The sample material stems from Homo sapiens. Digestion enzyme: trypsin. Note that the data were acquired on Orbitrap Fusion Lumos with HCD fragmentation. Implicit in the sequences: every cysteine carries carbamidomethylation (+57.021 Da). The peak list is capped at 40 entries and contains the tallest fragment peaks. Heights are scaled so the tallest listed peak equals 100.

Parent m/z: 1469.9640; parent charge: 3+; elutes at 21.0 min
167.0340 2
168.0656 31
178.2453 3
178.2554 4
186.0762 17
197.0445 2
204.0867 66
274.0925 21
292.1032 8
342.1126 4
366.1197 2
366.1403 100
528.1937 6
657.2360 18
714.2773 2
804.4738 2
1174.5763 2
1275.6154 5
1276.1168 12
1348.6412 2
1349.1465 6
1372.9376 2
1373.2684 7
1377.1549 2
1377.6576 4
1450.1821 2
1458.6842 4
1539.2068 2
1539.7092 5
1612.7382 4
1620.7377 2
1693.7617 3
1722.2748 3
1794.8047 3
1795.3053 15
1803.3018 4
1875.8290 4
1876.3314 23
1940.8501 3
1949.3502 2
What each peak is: no assignments
Peptide call: no confident match
Measured neutral mass: 4406.870 Da